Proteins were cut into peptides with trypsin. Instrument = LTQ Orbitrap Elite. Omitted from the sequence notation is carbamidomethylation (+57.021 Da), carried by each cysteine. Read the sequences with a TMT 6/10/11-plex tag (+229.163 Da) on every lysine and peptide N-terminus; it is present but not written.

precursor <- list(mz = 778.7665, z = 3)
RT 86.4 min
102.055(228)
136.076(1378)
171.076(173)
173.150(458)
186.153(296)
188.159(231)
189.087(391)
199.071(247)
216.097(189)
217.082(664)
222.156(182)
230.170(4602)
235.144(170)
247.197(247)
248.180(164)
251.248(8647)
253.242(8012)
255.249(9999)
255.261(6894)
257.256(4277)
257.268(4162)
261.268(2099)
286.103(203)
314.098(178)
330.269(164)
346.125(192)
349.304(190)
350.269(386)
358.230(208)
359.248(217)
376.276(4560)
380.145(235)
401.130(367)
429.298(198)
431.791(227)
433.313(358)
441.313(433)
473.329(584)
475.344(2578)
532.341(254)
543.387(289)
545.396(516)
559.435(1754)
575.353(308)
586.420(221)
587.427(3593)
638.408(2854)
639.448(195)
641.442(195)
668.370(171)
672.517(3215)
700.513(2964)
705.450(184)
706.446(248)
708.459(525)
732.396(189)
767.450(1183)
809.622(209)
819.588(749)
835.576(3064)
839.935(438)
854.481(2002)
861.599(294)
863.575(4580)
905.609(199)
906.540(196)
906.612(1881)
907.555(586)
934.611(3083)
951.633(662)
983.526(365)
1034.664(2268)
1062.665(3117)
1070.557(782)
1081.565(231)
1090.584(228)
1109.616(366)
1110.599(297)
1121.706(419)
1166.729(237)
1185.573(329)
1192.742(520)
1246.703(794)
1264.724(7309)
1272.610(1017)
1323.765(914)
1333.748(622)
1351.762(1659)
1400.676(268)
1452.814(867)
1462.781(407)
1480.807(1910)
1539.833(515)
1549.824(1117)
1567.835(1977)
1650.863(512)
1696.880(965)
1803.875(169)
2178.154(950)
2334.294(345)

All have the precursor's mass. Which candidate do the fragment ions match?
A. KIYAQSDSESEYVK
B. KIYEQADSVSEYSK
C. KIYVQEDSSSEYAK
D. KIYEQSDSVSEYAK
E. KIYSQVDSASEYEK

KIYAQSDSESEYVK, listed as A. A count of matched b and y ions gives 21 for A, 4 for B, 4 for C, 4 for D and 5 for E.

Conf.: almost certain
Fragment assignments: 376.276 (y1+) | 475.344 (y2+) | 638.408 (y3+) | 767.450 (y4+) | 854.481 (y5+) | 983.526 (y6+) | 1070.557 (y7+) | 1185.573 (y8+) | 1272.610 (y9+) | 1400.676 (y10+) | 587.427 (b1+) | 700.513 (b2+) | 863.575 (b3+) | 934.611 (b4+) | 1062.665 (b5+) | 575.353 (b6++) | 1264.724 (b7+) | 1351.762 (b8+) | 1480.807 (b9+) | 1567.835 (b10+) | 1696.880 (b11+) | 359.248 (y1-NH3+) | 1333.748 (b8-H2O+) | 1462.781 (b9-H2O+) | 732.396 (b9-NH3++) | 1549.824 (b10-H2O+) | 839.935 (b11-H2O++) | 559.435 (a1+) | 672.517 (a2+) | 835.576 (a3+) | 906.612 (a4+) | 1323.765 (a8+) | 1452.814 (a9+) | 1539.833 (a10+) | 2334.294 (prec+) | 189.087 (internal-SE-CO) | 199.071 (internal-SE-H2O) | 216.097 (internal-QS) | 217.082 (internal-SE) | 346.125 (internal-ESE) | 380.145 (internal-SEY) | 102.055 (immonium E) | 136.076 (immonium Y) | 230.170 (tag ion)